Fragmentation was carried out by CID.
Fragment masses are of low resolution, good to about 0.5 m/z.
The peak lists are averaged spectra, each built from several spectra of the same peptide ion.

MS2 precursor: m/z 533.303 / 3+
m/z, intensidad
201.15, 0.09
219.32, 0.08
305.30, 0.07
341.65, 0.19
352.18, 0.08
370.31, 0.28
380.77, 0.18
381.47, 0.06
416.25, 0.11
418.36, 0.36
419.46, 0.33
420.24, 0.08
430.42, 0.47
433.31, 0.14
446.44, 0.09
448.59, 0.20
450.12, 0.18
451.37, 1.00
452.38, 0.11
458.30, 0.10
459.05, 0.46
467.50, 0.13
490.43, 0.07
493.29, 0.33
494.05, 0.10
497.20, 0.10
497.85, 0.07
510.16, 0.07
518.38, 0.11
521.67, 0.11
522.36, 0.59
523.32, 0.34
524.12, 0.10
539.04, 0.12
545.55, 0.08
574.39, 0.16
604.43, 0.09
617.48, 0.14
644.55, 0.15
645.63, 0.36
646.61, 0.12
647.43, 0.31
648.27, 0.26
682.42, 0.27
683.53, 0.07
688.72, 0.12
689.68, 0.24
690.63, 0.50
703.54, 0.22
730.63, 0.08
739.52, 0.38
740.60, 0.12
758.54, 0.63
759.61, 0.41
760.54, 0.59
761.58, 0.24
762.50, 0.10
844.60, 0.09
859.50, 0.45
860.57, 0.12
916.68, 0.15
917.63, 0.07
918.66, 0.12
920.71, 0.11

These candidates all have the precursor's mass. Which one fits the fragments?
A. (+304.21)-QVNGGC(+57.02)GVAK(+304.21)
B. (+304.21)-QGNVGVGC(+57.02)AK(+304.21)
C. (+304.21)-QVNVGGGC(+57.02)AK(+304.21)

B. Matched ions (b and y): 9 for A, 16 for B and 10 for C.

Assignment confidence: secure
Fragment ions: 370.31 = y4++, 380.77 = b5++, 430.42 = b6++, 433.31 = b1, 448.59 = y6++, 451.37 = y1, 452.38 = y1 isotope, 459.05 = b7++, 490.43 = b2, 497.85 = y7++, 522.36 = y2, 539.04 = b8++, 574.39 = b9++, 604.43 = b3, 682.42 = y3, 683.53 = y3 isotope, 703.54 = b4, 739.52 = y4, 740.60 = y4 isotope, 760.54 = b5, 761.58 = b5 isotope, 859.50 = b6, 860.57 = b6 isotope, 916.68 = b7, 917.63 = b7 isotope